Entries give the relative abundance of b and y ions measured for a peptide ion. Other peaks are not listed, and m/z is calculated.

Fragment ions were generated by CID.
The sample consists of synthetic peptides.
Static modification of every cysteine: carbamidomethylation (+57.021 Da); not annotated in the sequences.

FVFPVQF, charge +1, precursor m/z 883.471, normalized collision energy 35
294.145 7 y2
393.213 1 y3
394.213 2 b3
490.266 100 y4
491.265 4 b4
590.334 12 b5
637.334 61 y5
718.392 54 b6
736.403 4 y6

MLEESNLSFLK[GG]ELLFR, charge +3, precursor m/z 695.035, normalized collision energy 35
218.139 1 y3^2+
245.132 11 b2
322.187 14 y2
374.174 6 b3
435.271 14 y3
460.272 8 y6^2+
503.217 7 b4
516.814 10 y7^2+
548.355 7 y4
590.249 7 b5
633.864 12 y9^2+
677.398 18 y5
703.853 1 b11^2+
704.292 1 b6
747.427 5 y11^2+
768.374 4 b12^2+
790.943 28 y12^2+
817.376 6 b7
824.916 6 b13^2+
855.465 40 y13^2+
881.458 3 b14^2+
904.408 4 b8
919.536 100 y6
954.992 3 b15^2+
976.528 33 y15^2+
1032.620 2 y7
1051.476 1 b9
1164.561 2 b10
1266.720 2 y9

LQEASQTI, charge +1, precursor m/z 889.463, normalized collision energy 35
361.208 4 y3
371.193 7 b3
442.230 19 b4
448.240 6 y4
519.277 7 y5
529.262 21 b5
648.320 28 y6
657.320 70 b6
758.368 100 b7
776.378 3 y7

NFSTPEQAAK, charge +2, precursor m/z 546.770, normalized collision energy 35
218.150 2 y2
262.119 48 b2
322.174 1 y6^2+
349.151 7 b3
416.214 1 y8^2+
417.246 1 y4
450.198 5 b4
489.748 6 y9^2+
643.341 40 y6
676.294 1 b6
744.389 22 y7
804.352 1 b7
831.421 100 y8
875.389 1 b8
946.427 5 b9

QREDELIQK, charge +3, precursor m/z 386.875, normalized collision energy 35
147.113 33 y1
194.631 17 y3^2+
207.608 11 b3^2+
251.173 50 y4^2+
265.122 22 b4^2+
275.171 44 y2
285.167 11 b2
315.695 17 y5^2+
329.643 61 b5^2+
373.208 22 y6^2+
388.255 6 y3
442.727 17 b7^2+
501.340 100 y4
506.757 33 b8^2+
515.780 22 y8^2+
529.237 11 b4
630.382 28 y5
658.279 61 b5
771.363 22 b6

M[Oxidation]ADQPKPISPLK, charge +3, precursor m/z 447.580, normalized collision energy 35
327.713 40 y6^2+
344.160 10 b6^2+
440.287 20 y8^2+
504.316 20 y9^2+
557.366 20 y5
561.830 100 y10^2+
597.813 80 b11^2+
654.419 70 y6

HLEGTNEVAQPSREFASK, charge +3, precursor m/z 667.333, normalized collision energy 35
226.629 1 y4^2+
234.145 5 y2
251.150 22 b2
305.182 2 y3
380.193 3 b3
391.177 6 b7^2+
412.717 1 y7^2+
437.214 1 b4
440.712 7 b8^2+
452.250 10 y4
461.243 12 y8^2+
476.230 4 b9^2+
525.272 2 y9^2+
538.262 4 b5
540.259 2 b10^2+
560.791 6 y10^2+
581.293 3 y5
588.786 3 b11^2+
610.325 23 y11^2+
632.302 6 b12^2+
652.305 7 b6
674.846 1 y12^2+
710.352 1 b13^2+
731.868 4 y13^2+
737.394 3 y6
774.874 4 b14^2+
781.348 20 b7
782.392 10 y14^2+
810.902 25 y15^2+
824.426 2 y7
848.408 8 b15^2+
875.424 100 y16^2+
880.416 7 b8
883.926 20 b16^2+
921.479 28 y8
927.442 17 b17^2+
931.966 25 y17^2+
951.453 5 b9
1049.537 2 y9
1079.512 5 b10
1120.575 5 y10
1219.643 1 y11

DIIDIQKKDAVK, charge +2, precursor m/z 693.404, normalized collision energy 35
229.118 27 b2
246.181 5 y2
317.218 25 y3
342.202 15 b3
344.721 1 y6^2+
408.751 1 y7^2+
432.245 24 y4
457.229 53 b4
465.293 31 y8^2+
477.785 1 b8^2+
522.806 41 y9^2+
535.298 9 b9^2+
560.340 36 y5
570.313 47 b5
579.348 100 y10^2+
620.351 42 b11^2+
635.890 86 y11^2+
698.372 4 b6
816.494 39 y7
826.467 5 b7
929.578 46 y8
954.562 21 b8
1044.605 60 y9
1069.589 35 b9
1140.626 16 b10
1157.689 20 y10
1239.694 40 b11